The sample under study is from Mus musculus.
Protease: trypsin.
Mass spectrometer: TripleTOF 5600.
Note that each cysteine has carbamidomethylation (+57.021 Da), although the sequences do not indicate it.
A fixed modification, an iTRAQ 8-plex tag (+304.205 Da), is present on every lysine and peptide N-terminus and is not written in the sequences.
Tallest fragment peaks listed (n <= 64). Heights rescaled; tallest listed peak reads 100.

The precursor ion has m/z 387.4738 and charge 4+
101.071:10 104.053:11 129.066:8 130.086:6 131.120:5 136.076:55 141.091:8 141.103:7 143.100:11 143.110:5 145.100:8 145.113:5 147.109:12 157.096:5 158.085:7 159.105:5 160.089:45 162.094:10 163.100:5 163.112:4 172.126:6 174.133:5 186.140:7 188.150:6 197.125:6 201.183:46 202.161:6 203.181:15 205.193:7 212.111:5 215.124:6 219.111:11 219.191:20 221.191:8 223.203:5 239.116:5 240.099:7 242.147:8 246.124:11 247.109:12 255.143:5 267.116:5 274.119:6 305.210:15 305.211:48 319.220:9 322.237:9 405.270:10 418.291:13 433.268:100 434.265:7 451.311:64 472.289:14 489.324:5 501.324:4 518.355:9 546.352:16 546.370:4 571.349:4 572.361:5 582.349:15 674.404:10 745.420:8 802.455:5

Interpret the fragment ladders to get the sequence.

Neutral mass 1545.866 Da (precursor m/z 387.4738, 4+).

y series (read from the C-terminus; start 19.018, water plus a proton):
y1 451.311: +432.293 = K(+304.21)
y2 582.349: +131.038 = M
y3 745.420: +163.071 = Y
Interval from the last y ion to the full peptide (MH+): 801.45 = a gap of unknown composition

Series: b; read from: N-terminus; start: a proton (1.007):
b1 433.268: +432.261 = Q with the terminal +304.21
b2 546.352: +113.084 = L/I
b3 674.404: +128.052 = Q
b4 802.455: +128.051 = Q
MH+ minus water minus the last b ion: 726.41 = a gap of unknown composition

matched_peptide = QIQQYMK; calculated_mass = 1545.880 Da. These steps cannot tell L from I.

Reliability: 0.99
Marked peaks: y1 451.311, y2 582.349, y3 745.420, b1 433.268, b2 546.352, b3 674.404, b4 802.455, a1 405.270, a2 518.355, imm. Q 101.071, imm. M 104.053, imm. Y 136.076, cleaved tag 305.210